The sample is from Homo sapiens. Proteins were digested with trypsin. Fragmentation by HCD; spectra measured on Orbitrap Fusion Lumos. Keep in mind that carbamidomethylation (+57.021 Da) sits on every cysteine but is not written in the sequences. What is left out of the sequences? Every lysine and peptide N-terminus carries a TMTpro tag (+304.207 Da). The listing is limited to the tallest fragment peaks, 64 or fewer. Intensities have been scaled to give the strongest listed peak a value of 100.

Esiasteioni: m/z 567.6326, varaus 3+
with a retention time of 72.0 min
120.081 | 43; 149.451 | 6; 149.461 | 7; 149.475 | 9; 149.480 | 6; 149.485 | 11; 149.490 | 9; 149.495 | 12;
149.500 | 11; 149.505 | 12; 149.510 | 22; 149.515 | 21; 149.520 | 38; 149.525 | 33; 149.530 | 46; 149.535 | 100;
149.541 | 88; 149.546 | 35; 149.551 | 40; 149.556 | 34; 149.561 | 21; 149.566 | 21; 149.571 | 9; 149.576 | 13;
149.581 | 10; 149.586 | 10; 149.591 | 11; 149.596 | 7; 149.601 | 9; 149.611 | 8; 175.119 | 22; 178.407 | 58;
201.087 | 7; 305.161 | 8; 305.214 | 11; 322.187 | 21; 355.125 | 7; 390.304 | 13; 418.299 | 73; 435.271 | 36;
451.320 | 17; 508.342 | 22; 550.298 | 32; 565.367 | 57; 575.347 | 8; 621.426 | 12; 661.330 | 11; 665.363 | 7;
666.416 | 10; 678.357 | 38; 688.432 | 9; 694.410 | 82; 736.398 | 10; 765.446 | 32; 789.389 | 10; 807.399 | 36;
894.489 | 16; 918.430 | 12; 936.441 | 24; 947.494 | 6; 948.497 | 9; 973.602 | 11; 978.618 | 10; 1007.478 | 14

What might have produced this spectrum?
LFEAEEQDLFR, 99%

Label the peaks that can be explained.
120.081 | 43 [immonium F]; 149.451 | 6 [?]; 149.461 | 7 [?]; 149.475 | 9 [?]; 149.480 | 6 [?]; 149.485 | 11 [?]; 149.490 | 9 [?]; 149.495 | 12 [?];
149.500 | 11 [?]; 149.505 | 12 [?]; 149.510 | 22 [?]; 149.515 | 21 [?]; 149.520 | 38 [?]; 149.525 | 33 [?]; 149.530 | 46 [?]; 149.535 | 100 [?];
149.541 | 88 [?]; 149.546 | 35 [?]; 149.551 | 40 [?]; 149.556 | 34 [?]; 149.561 | 21 [?]; 149.566 | 21 [?]; 149.571 | 9 [?]; 149.576 | 13 [?];
149.581 | 10 [?]; 149.586 | 10 [?]; 149.591 | 11 [?]; 149.596 | 7 [?]; 149.601 | 9 [?]; 149.611 | 8 [?]; 175.119 | 22 [y1]; 178.407 | 58 [?];
201.087 | 7 [internal EA]; 305.161 | 8 [y2-NH3]; 305.214 | 11 [whole tag]; 322.187 | 21 [y2]; 355.125 | 7 [?]; 390.304 | 13 [a1]; 418.299 | 73 [b1]; 435.271 | 36 [y3];
451.320 | 17 [?]; 508.342 | 22 [?]; 550.298 | 32 [y4]; 565.367 | 57 [b2]; 575.347 | 8 [?]; 621.426 | 12 [?]; 661.330 | 11 [y5-NH3]; 665.363 | 7 [?];
666.416 | 10 [a3]; 678.357 | 38 [y5]; 688.432 | 9 [?]; 694.410 | 82 [b3]; 736.398 | 10 [?]; 765.446 | 32 [b4]; 789.389 | 10 [y6-H2O]; 807.399 | 36 [y6];
894.489 | 16 [b5]; 918.430 | 12 [y7-H2O]; 936.441 | 24 [y7]; 947.494 | 6 [?]; 948.497 | 9 [?]; 973.602 | 11 [?]; 978.618 | 10 [?]; 1007.478 | 14 [y8]

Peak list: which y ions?
y1, y2, y3, y4, y5, y6, y7 and y8.

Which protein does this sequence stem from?
EH domain-containing protein 3 (EHD3, Q9NZN3), residues 270 to 280.

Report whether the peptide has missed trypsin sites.
No missed sites.